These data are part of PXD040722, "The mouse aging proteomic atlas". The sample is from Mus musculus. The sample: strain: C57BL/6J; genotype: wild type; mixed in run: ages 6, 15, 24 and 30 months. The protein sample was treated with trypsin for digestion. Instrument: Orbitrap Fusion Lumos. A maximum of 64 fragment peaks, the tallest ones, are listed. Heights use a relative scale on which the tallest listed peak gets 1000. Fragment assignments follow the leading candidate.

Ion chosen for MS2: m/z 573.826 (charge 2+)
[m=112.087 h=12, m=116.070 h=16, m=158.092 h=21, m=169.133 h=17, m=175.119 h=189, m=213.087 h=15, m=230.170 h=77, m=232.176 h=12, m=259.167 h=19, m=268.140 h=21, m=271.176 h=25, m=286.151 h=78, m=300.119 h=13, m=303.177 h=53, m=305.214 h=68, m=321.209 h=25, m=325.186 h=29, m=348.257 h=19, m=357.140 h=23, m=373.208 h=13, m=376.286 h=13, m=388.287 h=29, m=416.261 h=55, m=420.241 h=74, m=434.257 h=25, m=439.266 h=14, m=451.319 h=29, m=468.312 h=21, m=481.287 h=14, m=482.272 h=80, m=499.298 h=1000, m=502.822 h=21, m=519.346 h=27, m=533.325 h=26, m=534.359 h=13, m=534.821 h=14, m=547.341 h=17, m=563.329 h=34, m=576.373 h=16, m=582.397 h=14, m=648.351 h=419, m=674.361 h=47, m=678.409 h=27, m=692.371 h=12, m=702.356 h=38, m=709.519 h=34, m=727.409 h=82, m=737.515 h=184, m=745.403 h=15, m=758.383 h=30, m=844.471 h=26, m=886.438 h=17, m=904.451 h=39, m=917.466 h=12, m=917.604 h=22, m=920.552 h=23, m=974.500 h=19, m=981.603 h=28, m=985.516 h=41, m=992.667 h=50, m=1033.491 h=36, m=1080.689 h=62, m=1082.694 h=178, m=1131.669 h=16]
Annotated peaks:
ion	m/z
y4	499.298
b3	648.351
y1	175.119
y6	727.409
y4-NH3	482.272
y2-NH3	286.151
b1	420.241
intact tag	305.214
y2	303.177
int(PVQ)	325.186
b2	533.325
b5	844.471
y1-NH3	158.092
b4	745.403
int(DP)	213.087
y4-H2O	481.287
immonium R-NH3	112.087
Shortlist: {"(+304.21)-DIDPVQR": "almost certain, 98%"}
Modified residues: a TMTpro tag on the N-terminus
Molecular formula: C43[13C]7H84N12[15N]2O16
Intensity explained: 59%
Bonds covered: 6 of 6
Taxon: Mus musculus
Observed mass: 1145.637 Da
Stretches of unproven order: none